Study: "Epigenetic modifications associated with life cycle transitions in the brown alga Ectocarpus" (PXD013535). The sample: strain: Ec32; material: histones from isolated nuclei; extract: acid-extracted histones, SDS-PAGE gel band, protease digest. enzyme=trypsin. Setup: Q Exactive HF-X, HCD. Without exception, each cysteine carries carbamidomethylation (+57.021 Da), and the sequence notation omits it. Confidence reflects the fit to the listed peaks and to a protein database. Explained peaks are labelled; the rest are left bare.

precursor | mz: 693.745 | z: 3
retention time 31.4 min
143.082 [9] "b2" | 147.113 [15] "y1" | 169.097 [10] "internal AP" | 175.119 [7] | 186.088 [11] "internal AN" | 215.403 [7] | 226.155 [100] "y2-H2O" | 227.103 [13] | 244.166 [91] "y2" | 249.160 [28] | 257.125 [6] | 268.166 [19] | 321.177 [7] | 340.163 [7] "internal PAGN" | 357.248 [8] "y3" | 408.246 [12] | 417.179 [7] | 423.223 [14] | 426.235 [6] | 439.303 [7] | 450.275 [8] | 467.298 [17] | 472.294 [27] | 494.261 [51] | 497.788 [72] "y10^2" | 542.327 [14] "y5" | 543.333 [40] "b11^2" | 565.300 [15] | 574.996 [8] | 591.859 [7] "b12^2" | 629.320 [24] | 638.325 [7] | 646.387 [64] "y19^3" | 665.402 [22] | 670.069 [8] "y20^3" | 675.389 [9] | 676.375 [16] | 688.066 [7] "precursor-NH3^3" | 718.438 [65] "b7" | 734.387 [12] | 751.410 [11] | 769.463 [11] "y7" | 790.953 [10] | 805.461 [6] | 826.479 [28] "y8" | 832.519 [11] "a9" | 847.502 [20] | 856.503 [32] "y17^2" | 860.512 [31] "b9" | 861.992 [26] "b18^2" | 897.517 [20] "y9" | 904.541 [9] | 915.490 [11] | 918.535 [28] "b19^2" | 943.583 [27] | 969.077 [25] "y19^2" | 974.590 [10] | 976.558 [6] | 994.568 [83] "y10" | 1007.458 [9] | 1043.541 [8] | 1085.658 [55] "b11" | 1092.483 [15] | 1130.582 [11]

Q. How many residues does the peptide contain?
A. Peptide length = 21 residues.

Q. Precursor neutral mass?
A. Neutral mass: 2078.213 Da; formula: (m/z − 1.00728) × 3.

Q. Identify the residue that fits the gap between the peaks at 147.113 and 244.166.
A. The match is proline (P): gap 97.053, residue mass 97.053.

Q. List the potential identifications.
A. AAPKPRPAAPKPAGNIANLPK [0.99]